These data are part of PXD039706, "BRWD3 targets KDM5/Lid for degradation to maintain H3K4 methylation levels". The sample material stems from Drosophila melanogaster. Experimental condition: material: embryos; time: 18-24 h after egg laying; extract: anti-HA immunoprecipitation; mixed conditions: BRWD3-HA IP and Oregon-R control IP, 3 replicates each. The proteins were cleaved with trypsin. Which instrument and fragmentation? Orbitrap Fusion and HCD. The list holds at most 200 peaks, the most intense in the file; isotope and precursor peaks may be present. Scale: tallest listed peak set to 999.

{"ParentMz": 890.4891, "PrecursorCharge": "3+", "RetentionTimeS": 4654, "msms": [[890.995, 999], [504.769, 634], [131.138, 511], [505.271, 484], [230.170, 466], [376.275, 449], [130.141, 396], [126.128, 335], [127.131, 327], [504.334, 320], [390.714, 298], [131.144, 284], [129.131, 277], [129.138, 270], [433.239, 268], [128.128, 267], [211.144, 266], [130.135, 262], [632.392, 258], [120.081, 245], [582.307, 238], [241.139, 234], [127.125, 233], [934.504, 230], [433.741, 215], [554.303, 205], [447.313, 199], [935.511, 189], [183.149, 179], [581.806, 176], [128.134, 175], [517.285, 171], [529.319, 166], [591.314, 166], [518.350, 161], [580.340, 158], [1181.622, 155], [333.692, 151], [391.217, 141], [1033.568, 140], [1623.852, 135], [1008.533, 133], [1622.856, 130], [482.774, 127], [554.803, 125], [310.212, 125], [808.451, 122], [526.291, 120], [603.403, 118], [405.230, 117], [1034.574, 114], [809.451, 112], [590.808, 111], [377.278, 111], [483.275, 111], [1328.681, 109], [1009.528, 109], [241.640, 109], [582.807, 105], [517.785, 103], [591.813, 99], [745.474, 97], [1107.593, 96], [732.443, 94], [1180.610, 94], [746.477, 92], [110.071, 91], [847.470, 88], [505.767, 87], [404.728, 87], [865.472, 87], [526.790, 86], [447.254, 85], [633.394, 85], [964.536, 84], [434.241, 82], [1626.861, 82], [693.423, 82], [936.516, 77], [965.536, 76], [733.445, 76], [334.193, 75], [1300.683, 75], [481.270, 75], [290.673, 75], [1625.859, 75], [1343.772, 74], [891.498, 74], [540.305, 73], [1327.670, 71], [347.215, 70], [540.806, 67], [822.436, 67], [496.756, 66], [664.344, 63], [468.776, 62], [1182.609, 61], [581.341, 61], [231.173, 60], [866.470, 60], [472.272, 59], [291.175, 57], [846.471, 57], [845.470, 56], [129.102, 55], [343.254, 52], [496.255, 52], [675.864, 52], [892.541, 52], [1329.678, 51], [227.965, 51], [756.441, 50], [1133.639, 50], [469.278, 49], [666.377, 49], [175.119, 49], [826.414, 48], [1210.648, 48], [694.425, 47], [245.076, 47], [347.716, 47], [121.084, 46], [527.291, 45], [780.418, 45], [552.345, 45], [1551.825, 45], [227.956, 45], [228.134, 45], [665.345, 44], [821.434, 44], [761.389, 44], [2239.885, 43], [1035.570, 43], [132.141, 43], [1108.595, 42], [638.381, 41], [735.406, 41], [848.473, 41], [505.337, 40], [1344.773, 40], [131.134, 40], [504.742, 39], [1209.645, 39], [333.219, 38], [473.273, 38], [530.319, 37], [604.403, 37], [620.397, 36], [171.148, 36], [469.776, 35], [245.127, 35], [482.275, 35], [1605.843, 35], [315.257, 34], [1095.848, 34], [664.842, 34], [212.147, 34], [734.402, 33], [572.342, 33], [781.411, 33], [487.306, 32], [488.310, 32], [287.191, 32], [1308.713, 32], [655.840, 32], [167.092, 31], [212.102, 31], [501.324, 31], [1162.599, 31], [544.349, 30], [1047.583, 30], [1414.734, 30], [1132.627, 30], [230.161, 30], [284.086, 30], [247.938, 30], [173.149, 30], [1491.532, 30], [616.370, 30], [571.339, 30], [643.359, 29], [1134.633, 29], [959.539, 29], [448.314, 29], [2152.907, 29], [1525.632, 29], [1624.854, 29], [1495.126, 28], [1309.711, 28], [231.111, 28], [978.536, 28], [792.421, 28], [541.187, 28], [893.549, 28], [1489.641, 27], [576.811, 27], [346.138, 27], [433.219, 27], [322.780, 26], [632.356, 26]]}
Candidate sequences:
  [TMT6plex]-GH[Carbamidomethyl]VIDGVSEFPLVVSDEVQK[TMT6plex] (prob. 90%)
Mods: a TMT 6/10/11-plex tag on the N-terminus, carbamidomethylation on H2 and a TMT 6/10/11-plex tag on K20
Chemical formula: C114[13C]8H195N27[15N]2O37
Theoretical neutral mass: 2668.4478 Da
Error: -0.9 ppm
Explained intensity: 53%
Backbone bonds with an ion: 18 of 19
Neutral mass: 2668.445 Da
Order not shown by the fragments: P11-L12
Ions assigned:
110.07 → imm H
120.08 → imm F
121.08 → imm F iso1
126.13 → reporter
127.13 → reporter
127.13 → reporter
128.13 → reporter
128.13 → reporter
129.13 → reporter
129.14 → reporter
130.14 → reporter
130.14 → reporter
131.13 → reporter
131.14 → reporter
131.14 → reporter
132.14 → reporter iso1
230.17 → cleaved tag
231.17 → cleaved tag iso1
241.14 → b2^2
241.64 → b2^2 iso1
287.19 → b1
290.67 → b3^2
291.18 → b3^2 iso1
310.21 → internal PLV
347.22 → b4^2
347.72 → b4^2 iso1
376.28 → y1
377.28 → y1 iso1
404.73 → b5^2
433.24 → b6^2
433.74 → b6^2 iso1
434.24 → b6^2 iso2
481.27 → b2
482.28 → b2 iso1
482.77 → b7^2
483.28 → b7^2 iso1
487.31 → y2-NH3
504.33 → y2
517.29 → y7^2
517.79 → y7^2 iso1
526.29 → b8^2
526.79 → b8^2 iso1
527.29 → b8^2 iso2
552.35 → a3
580.34 → b3
581.34 → b3 iso1
581.81 → b9-H2O^2
582.31 → b9-H2O^2 iso1
582.81 → b9-H2O^2 iso2
590.81 → b9^2
603.40 → y3
604.40 → y3 iso1
664.34 → b10^2
664.84 → b10^2 iso1
665.35 → b10^2 iso2
693.42 → b4
694.43 → b4 iso1
732.44 → y4
733.45 → y4 iso1
808.45 → b5
809.45 → b5 iso1
847.47 → y5
848.47 → y5 iso1
865.47 → b6
866.47 → b6 iso1
934.50 → y6
935.51 → y6 iso1
936.52 → y6 iso2
964.54 → b7
965.54 → b7 iso1
1033.57 → y7
1034.57 → y7 iso1
1035.57 → y7 iso2
1132.63 → y8
1162.60 → b9-H2O
1180.61 → b9
1327.67 → b10
1328.68 → b10 iso1
1329.68 → b10 iso2